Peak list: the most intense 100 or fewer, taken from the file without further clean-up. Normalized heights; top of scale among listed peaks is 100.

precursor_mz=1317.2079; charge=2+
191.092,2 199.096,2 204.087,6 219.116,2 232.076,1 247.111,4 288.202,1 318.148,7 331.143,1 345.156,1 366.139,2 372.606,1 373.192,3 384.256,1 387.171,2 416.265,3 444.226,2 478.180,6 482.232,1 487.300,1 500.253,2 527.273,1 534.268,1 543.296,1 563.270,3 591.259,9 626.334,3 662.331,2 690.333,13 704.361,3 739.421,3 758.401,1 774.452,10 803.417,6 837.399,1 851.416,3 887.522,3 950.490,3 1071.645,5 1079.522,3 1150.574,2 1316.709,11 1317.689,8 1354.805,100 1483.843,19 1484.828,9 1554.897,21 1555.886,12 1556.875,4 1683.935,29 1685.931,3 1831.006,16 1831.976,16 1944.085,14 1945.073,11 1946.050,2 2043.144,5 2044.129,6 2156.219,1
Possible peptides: {"M[Oxidation]VAC[Carbamidomethyl]IVLFEAEPSVALISSLAGALR": "99%"}
Formula: C117H197N29O35S2
Matched intensity: 75%
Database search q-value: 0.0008
Precursor neutral mass: 2632.401 Da
Fragment ions: 288.202 -> y2, 416.265 -> y4, 487.300 -> y5, 774.452 -> y8, 887.522 -> y9, 1071.645 -> y11, 1354.805 -> y14, 1483.843 -> y15, 1554.897 -> y16, 1683.935 -> y17, 1831.006 -> y18, 1944.085 -> y19, 2043.144 -> y20, 2156.219 -> y21, 247.111 -> b2, 318.148 -> b3, 478.180 -> b4, 591.259 -> b5, 690.333 -> b6, 803.417 -> b7, 950.490 -> b8, 1079.522 -> b9, 1150.574 -> b10, 626.334 -> b6-CH4SO, 739.421 -> b7-CH4SO, 219.116 -> a2, 563.270 -> a5, 232.076 -> int(AC[Carbamidomethyl]), 331.143 -> int(VAC[Carbamidomethyl]), 373.192 -> int(C[Carbamidomethyl]IV), 444.226 -> int(VAC[Carbamidomethyl]I), 1945.073 -> y19 M+1

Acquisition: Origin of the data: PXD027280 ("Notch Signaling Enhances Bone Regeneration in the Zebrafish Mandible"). The sample material stems from Danio rerio. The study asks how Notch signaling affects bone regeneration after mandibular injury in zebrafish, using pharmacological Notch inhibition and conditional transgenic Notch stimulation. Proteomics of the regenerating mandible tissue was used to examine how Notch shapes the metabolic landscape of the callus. Recorded for this sample: material: regenerating mandible tissue. Proteolysis was carried out with trypsin. Spectra from Q Exactive HF. The software merged each recognised isotope cluster into one peak at charge 1.